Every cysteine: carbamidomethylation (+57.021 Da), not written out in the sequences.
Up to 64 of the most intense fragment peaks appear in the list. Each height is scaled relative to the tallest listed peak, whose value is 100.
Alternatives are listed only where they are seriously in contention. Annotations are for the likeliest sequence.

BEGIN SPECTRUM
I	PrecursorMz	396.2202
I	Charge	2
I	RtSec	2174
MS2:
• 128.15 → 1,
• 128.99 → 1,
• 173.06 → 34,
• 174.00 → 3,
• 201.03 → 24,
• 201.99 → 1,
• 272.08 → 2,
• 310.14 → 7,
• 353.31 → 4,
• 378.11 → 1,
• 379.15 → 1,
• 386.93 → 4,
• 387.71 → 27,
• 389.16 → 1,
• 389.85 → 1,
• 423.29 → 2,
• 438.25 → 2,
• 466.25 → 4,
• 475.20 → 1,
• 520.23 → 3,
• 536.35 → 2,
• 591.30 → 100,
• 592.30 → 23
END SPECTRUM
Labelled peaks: 389.16 [y3 +IEK]; 520.23 [y4 +M]; 591.30 [y5 +A]; 201.03 [b2 +TV]; 173.06 [a2]; 592.30 [y5 M+1]
Leading candidate: TVAMIEK
Estimated probability: 0.95
Mods: none
Chemical formula: C34H62N8O11S
Bond coverage: 3 of 6
From protein: Methionine--tRNA ligase (metG, A0A7V9Z9S7)
Residues whose order the peaks leave open: T1-V2, I5-K7

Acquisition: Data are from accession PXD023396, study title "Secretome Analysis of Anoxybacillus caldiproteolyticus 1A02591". The analysed material came from Thermaerobacillus caldiproteolyticus. Conditions of this sample: strain: 1A02591; material: culture supernatant (secretome); medium: casein medium (0.3% casein, 0.2% yeast extract, artificial seawater, pH 7.5); time: 12 h growth at 55°C; extract: TCA/acetone precipitated proteins, trypsin digest; genome: JAEILW000000000. Proteolysis: trypsin. Data were collected with CID fragmentation on LTQ Orbitrap Elite. MS2 resolution: low (0.5 m/z tolerance).